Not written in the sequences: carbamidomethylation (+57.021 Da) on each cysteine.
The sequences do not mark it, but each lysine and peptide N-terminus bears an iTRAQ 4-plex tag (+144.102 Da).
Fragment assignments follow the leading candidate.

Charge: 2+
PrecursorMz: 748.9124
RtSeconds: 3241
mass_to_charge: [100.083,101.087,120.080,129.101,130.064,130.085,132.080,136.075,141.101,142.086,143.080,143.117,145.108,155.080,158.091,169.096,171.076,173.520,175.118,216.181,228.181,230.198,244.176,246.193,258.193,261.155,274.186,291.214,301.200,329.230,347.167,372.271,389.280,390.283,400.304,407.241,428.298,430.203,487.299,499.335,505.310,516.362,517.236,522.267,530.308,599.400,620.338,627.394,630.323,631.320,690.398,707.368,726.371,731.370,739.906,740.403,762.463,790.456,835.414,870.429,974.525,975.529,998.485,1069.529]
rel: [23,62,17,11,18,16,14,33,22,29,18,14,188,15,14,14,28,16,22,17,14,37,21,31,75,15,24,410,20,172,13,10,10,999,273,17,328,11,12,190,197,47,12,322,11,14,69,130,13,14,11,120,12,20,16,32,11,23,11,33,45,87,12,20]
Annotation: 390.28: y2, 291.21: y1, 428.30: b3, 400.30: a3, 505.31: y3, 499.34: b4, 145.11: tag ion, 329.23: b2, 627.39: b5, 707.37: y5, 258.19: b1, 620.34: y4, 230.20: a1, 870.43: y6, 136.08: Y immonium, 740.40: precursor-17^2, 274.19: y1-17, 790.46: b6, 1069.53: y8, 739.91: precursor-18^2, 599.40: a5, 487.30: y3-18, 998.49: y7, 762.46: a6, 372.27: y2-18
Leading candidate: IAVAQYSDDVK
How sure: 99%
Modifications: only the fixed ones
Mass error: -1.6 ppm
Intensity explained: 75%
Backbone bonds with an ion: 10 of 10
Species: Homo sapiens
Order not fixed by the main ion series: none

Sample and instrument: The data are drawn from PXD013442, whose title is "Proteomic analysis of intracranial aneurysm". Sample from Homo sapiens. Conditions of this sample: material: brain vessel tissue; groups in itraq mix: control and three intracranial aneurysm subgroups (pooled). The enzyme used for digestion was trypsin. Tandem mass spectra were obtained on LTQ Orbitrap by means of HCD fragmentation.